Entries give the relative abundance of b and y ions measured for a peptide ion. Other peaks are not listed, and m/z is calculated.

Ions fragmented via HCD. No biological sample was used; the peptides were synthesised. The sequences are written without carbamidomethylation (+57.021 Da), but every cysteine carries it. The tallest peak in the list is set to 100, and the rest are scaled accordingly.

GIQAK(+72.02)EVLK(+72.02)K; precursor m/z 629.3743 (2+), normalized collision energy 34
147.113 62 y1+
171.113 47 b2+
299.171 53 b3+
347.229 90 y2+
370.208 12 b4+
444.774 8 y6++
460.313 72 y3+
480.292 4 y7++
544.322 5 y8++
559.381 43 y4+
570.325 7 b5+
688.424 61 y5+
699.367 5 b6+
798.436 6 b7+
888.540 64 y6+
959.577 100 y7+
1087.636 31 y8+

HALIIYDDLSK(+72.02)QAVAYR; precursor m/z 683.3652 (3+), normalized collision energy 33
175.119 42 y1+
209.103 34 b2+
254.648 1 y4++
322.187 37 b3+
338.182 27 y2+
356.213 3 b6++
409.219 65 y3+
435.271 65 b4+
454.253 4 y7++
497.769 2 y8++
508.288 50 y4+
548.355 62 b5+
579.325 85 y5+
707.383 100 y6+
711.419 15 b6+
770.904 5 b13++
826.446 16 b7+
907.500 41 y7+
941.473 63 b8+
994.532 64 y8+
1054.557 25 b9+
1107.616 6 y9+
1141.589 20 b10+
1222.643 5 y10+
1337.670 5 y11+
1341.705 3 b11+
1500.733 2 y12+

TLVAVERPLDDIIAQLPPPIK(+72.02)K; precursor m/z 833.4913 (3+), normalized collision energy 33
147.113 2 y1+
215.139 15 b2+
279.186 1 y4++
314.207 7 b3+
327.713 4 y5++
347.229 7 y2+
376.239 12 y6++
385.245 5 b4+
460.313 1 y3+
484.313 2 b5+
547.814 1 b10++
557.366 13 y4+
605.327 7 b11++
613.356 1 b6+
654.419 30 y5+
661.869 5 b12++
718.411 2 b13++
751.471 100 y6+
753.930 1 b14++
769.457 6 b7+
817.959 1 b15++
864.555 9 y7+
874.501 2 b16++
979.594 1 b9+
992.614 2 y8+
1008.080 1 y17++
1057.615 1 y18++
1063.651 5 y9+
1093.133 1 y19++
1094.620 6 b10+
1142.667 1 y20++
1176.735 1 y10+
1209.647 33 b11+
1322.731 34 b12+
1435.816 7 b13+
1506.853 9 b14+
1634.911 4 b15+
1747.995 3 b16+

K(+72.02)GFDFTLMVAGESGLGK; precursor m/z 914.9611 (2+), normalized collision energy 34
147.113 51 y1+
204.134 30 y2+
258.145 100 b2+
374.240 33 y4+
405.213 86 b3+
461.272 36 y5+
647.336 63 y7+
718.373 60 y8+
817.441 60 y9+
948.482 40 y10+

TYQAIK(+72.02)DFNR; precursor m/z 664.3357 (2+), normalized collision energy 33
175.119 100 y1+
265.118 5 b2+
376.190 7 y5++
436.230 12 y3+
464.214 6 b4+
551.257 7 y4+
751.373 13 y5+
864.457 12 y6+
935.495 24 y7+
1063.553 15 y8+

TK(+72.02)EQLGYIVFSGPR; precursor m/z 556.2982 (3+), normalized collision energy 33
175.119 17 y1+
282.150 4 y5++
302.171 9 b2+
329.193 18 y3+
365.193 6 b6++
416.225 42 y4+
431.214 7 b3+
469.758 6 y8++
559.272 17 b4+
563.294 100 y5+
662.362 90 y6+
672.356 6 b5+
729.378 23 b6+
775.446 21 y7+
892.441 24 b7+
938.509 16 y8+
1005.525 7 b8+

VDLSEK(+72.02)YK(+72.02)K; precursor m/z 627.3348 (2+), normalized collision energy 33
147.113 18 y1+
215.103 42 b2+
328.187 7 b3+
347.229 35 y2+
355.708 1 y4++
415.219 4 b4+
463.745 3 y6++
510.292 34 y3+
520.287 6 y7++
544.261 1 b5+
710.408 34 y4+
744.377 2 b6+
839.451 35 y5+
926.483 100 y6+
1039.567 46 y7+
1107.557 1 b8+
1154.594 47 y8+

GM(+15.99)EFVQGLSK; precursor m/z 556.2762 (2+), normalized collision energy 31
147.113 35 y1+
205.064 100 b2+
234.145 50 y2+
316.192 2 y6++
334.107 36 b3+
347.229 7 y3+
404.250 38 y4+
481.175 3 b4+
532.309 30 y5+
580.244 3 b5+
631.377 42 y6+
708.302 2 b6+
778.446 27 y7+
878.408 1 b8+
907.488 21 y8+

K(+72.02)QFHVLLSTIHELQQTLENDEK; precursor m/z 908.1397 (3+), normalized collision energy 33
147.113 100 y1+
276.155 35 y2+
329.182 75 b2+
476.250 55 b3+
505.225 47 y4+
613.309 41 b4+
634.268 33 y5+
688.888 79 b11++
712.378 47 b5+
742.355 31 y12++
747.352 31 y6+
753.409 71 b12++
809.951 38 b13++
825.462 30 b6+
848.400 60 y7+
938.546 52 b7+
976.458 38 y8+
1025.578 24 b8+
1104.517 25 y9+
1126.625 24 b9+
1217.601 46 y10+
1239.710 34 b10+
1346.643 47 y11+

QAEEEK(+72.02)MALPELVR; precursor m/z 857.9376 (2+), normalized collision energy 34
175.119 43 y1+
200.103 20 b2+
274.187 8 y2+
329.146 16 b3+
387.271 13 y3+
458.188 9 b4+
516.314 6 y4+
613.367 100 y5+
726.451 42 y6+
797.488 78 y7+
928.528 78 y8+
989.424 4 b8+
1128.645 40 y9+
1257.687 29 y10+
1386.730 23 y11+
1515.772 14 y12+